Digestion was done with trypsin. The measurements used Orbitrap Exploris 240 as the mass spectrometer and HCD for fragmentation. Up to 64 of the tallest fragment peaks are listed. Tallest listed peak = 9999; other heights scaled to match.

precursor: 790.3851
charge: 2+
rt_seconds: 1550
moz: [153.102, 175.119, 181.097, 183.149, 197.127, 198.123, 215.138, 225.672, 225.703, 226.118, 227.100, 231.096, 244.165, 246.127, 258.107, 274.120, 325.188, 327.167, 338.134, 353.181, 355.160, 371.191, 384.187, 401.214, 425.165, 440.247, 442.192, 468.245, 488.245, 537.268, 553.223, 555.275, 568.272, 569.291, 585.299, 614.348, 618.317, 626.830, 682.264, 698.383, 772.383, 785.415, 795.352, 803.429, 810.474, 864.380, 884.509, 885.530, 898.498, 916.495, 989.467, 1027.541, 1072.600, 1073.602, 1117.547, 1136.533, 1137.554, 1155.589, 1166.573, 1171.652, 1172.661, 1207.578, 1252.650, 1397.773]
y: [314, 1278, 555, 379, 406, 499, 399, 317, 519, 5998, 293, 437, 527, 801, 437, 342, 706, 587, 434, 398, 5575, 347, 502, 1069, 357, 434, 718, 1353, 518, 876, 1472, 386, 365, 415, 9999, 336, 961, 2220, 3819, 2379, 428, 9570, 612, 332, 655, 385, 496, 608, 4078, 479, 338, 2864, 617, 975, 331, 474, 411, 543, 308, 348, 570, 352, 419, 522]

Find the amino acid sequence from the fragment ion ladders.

The uncharged mass of the precursor at m/z 790.3851 (2+) is 1578.756 Da.

y ladder, starting at 19.018 for water plus a proton, read from the C-terminus:
y1 175.119: +156.101 = R
y3 401.214: +226.095 = a gap that may be E + P (this step gives no order)
y4 488.245: +87.031 = S
y5 585.299: +97.054 = P
y6 698.383: +113.084 = L/I
y7 785.415: +87.032 = S
y8 898.498: +113.083 = L/I
y9 1027.541: +129.043 = E
y10 1155.589: +128.048 = Q
y11 1252.650: +97.061 = P
From the last y ion to the intact peptide (MH+): 327.11 = unidentified residues

b series | from N-terminus | start H+ (1.007):
b ion 425.165: +424.158 = unidentified residues
b ion 553.223: +128.058 = Q
b ion 682.264: +129.041 = E
b ion 795.352: +113.088 = L/I

What the steps support is <327.11>PQELSLPS<226.095>R; they leave the rest open. Mass does not tell L from I, so L stands for either.

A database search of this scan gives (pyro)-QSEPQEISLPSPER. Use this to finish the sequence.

(pyro)-QSE weighs 327.107, for the gap of 327.11.
PE weighs 226.095, for the gap of 226.095.
The whole peptide comes to 1578.753 Da, against 1578.756 measured.

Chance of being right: 0.99
Fragment assignments: 175.119 = y1, 198.123 = int PQ-CO, 226.118 = int PQ, 258.107 = int QE, 353.181 = int QEI-H2O, 355.160 = int EPQ, 371.191 = int QEI, 384.187 = y3-NH3, 401.214 = y3, 425.165 = b4, 442.192 = int SEPQ, 468.245 = int PQEI, 488.245 = y4, 553.223 = b5, 555.275 = int PQEIS, 568.272 = y5-NH3, 585.299 = y5, 618.317 = y11-NH3++, 626.830 = y11++, 682.264 = b6, 698.383 = y6, 785.415 = y7, 795.352 = b7, 864.380 = b8-H2O, 898.498 = y8, 1027.541 = y9, 1155.589 = y10, 1252.650 = y11